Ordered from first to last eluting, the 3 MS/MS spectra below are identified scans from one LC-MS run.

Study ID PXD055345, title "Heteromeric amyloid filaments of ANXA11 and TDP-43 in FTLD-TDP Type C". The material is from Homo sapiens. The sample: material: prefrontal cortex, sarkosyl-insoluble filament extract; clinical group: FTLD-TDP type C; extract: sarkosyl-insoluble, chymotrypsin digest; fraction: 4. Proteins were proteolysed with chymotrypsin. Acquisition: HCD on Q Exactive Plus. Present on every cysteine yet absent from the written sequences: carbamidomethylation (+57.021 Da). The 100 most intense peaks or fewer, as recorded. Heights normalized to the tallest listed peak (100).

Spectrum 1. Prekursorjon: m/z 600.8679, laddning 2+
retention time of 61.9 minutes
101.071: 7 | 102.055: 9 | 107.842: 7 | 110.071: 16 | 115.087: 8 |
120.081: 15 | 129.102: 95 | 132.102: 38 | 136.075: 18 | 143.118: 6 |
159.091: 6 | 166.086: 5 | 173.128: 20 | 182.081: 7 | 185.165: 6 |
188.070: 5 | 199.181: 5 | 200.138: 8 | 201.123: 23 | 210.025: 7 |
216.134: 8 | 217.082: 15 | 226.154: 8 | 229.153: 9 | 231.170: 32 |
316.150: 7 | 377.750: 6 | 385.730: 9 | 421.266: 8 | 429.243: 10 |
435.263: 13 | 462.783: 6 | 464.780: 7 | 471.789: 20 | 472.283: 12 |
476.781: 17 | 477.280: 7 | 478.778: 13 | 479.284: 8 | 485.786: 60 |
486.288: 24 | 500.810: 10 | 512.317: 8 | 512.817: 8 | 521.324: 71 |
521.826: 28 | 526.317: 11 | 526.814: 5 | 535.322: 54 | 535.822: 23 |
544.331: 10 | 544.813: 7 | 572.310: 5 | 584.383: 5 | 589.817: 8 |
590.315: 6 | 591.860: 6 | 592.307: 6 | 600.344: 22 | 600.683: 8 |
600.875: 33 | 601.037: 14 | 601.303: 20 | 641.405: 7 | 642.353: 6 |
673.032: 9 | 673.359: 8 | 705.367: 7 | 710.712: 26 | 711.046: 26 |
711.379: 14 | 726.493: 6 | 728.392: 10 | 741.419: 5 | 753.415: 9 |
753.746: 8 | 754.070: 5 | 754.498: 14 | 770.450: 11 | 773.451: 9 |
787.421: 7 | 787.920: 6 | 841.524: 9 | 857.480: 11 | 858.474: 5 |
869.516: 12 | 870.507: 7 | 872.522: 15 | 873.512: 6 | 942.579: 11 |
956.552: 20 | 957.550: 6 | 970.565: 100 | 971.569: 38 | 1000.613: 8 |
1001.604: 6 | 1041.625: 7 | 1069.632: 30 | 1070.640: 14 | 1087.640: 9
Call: LSKVRGISEVL (99%)
Calculated mass: 1199.7238 Da | Precursor mass error: -2.1 ppm | Share of listed intensity explained: 44% | Bonds covered: 10 of 10 | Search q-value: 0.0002
Peaks accounted for: 102.055: Imm-E, 132.102: y1, 173.128: a2, 201.123: b2, 216.134: internal-SK, 217.082: internal-SE, 231.170: y2, 316.150: internal-SEV, 377.750: b7++, 421.266: b8++, 476.781: b9-H2O++, 477.280: b9-H2O++ iso1, 485.786: b9++, 486.288: b9++ iso1, 500.810: y9++, 526.317: b10-H2O++, 535.322: b10++, 535.822: b10++ iso1, 544.331: y10++, 584.383: b5, 591.860: precursor-H2O++, 641.405: b6, 726.493: a7, 754.498: b7, 773.451: y7, 841.524: b8, 872.522: y8, 970.565: b9, 971.569: b9 iso1, 1000.613: y9, 1069.632: b10, 1070.640: b10 iso1, 1087.640: y10

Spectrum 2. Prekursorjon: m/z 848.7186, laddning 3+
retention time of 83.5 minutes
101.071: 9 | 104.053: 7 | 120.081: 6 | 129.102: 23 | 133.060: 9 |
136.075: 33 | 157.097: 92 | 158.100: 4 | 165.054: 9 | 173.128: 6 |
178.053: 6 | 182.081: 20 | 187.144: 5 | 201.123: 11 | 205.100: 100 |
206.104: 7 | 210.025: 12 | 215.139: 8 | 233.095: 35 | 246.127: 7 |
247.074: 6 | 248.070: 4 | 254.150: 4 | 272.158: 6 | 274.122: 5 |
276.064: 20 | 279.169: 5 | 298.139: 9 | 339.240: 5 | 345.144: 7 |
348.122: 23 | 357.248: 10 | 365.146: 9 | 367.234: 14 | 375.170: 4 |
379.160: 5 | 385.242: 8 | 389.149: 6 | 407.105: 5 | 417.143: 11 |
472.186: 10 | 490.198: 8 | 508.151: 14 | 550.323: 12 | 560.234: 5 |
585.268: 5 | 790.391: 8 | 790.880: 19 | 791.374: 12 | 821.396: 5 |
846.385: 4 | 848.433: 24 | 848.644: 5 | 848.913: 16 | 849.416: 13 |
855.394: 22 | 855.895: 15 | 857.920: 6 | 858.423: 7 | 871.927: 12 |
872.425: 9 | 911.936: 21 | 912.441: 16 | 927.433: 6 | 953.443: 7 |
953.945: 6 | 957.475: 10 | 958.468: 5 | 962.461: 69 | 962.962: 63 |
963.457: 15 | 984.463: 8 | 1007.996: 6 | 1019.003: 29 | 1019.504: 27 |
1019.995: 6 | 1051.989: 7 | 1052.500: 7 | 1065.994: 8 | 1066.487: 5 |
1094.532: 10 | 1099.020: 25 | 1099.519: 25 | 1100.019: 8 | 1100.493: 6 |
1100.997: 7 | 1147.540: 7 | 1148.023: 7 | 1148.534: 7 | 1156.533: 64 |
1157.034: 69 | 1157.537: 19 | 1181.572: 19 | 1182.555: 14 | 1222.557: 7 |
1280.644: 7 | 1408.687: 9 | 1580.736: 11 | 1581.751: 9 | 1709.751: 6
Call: TMDCITLEGDQVSHRGALTGGYY (99%)
Calculated mass: 2543.1421 Da | Precursor mass error: -3.2 ppm | Share of listed intensity explained: 67% | Bonds covered: 15 of 22 | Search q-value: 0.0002
Peaks accounted for: 101.071: Imm-Q, 104.053: Imm-M, 136.075: Imm-Y, 182.081: y1, 187.144: internal-IT-CO, 205.100: a2, 206.104: a2 iso1, 215.139: internal-IT, 233.095: b2, 246.127: internal-CI-CO, 247.074: internal-MD, 248.070: internal-DC-CO, 254.150: internal-LTG-H2O, 272.158: internal-LTG, 274.122: internal-CI, 276.064: internal-DC, 345.144: y2, 348.122: b3, 375.170: internal-CIT, 379.160: internal-TGGY, 389.149: internal-DCI, 407.105: internal-MDC, 490.198: internal-DCIT, 508.151: b4, 560.234: y5, 790.880: y15++, 791.374: y15++ iso1, 846.385: y16-H2O++, 855.394: y16++, 855.895: y16++ iso1, 911.936: y17++, 912.441: y17++ iso1, 957.475: y9, 962.461: y18++, 962.962: y18++ iso1, 963.457: y18++ iso2, 1019.003: y19++, 1019.504: y19++ iso1, 1094.532: y10, 1099.020: y20++, 1099.519: y20++ iso1, 1100.019: y20++ iso2, 1147.540: y21-H2O++, 1148.023: y21-NH3++, 1148.534: y21-NH3++ iso1, 1156.533: y21++, 1157.034: y21++ iso1, 1157.537: y21++ iso2, 1181.572: y11, 1280.644: y12, 1408.687: y13, 1580.736: y15, 1581.751: y15 iso1

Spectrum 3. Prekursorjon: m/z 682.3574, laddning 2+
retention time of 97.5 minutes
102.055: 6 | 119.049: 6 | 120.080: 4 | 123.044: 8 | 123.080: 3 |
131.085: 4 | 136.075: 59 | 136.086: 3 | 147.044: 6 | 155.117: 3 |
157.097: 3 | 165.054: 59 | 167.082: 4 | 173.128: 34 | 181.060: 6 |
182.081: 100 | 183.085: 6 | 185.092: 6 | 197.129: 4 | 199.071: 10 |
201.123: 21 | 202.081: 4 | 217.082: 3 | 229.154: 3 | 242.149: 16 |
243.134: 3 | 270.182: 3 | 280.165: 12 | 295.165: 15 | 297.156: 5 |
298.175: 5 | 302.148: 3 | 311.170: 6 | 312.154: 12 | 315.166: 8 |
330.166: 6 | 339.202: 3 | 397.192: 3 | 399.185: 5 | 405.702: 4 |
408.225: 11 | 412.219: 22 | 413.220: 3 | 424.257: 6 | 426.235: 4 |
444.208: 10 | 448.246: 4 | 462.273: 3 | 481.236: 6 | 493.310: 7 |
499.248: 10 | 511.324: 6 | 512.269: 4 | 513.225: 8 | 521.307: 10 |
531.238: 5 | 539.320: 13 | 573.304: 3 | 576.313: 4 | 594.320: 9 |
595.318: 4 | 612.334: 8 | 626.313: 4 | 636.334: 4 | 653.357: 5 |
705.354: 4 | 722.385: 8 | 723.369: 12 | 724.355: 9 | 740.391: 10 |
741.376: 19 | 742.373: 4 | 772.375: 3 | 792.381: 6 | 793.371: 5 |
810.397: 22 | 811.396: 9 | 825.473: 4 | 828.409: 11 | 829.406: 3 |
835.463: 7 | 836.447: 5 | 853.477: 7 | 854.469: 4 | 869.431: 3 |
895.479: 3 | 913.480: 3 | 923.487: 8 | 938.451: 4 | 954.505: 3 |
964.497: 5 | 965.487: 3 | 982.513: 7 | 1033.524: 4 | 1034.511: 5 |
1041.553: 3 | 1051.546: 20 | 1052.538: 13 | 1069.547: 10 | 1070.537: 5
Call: AGLPSINSLESIY (99%)
Calculated mass: 1362.7031 Da | Precursor mass error: -2.1 ppm | Share of listed intensity explained: 51% | Bonds covered: 10 of 12 | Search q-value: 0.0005
Peaks accounted for: 102.055: Imm-E, 136.075: Imm-Y, 182.081: y1, 183.085: y1 iso1, 242.149: b3, 280.165: internal-LPS-H2O, 295.165: y2, 297.156: internal-SIN-H2O, 298.175: internal-LPS, 312.154: internal-SLE-H2O, 315.166: internal-SIN, 330.166: internal-SLE, 339.202: b4, 408.225: b5-H2O, 412.219: internal-PSIN, 413.220: internal-PSIN iso1, 426.235: b5, 444.208: internal-NSLE, 499.248: internal-PSINS, 511.324: a6, 521.307: b6-H2O, 539.320: b6, 612.334: internal-PSINSL, 636.334: b7-NH3, 653.357: b7, 722.385: b8-H2O, 723.369: b8-NH3, 740.391: b8, 835.463: b9-H2O, 836.447: b9-NH3, 853.477: b9, 964.497: b10-H2O, 965.487: b10-NH3, 982.513: b10, 1041.553: a11, 1051.546: b11-H2O, 1069.547: b11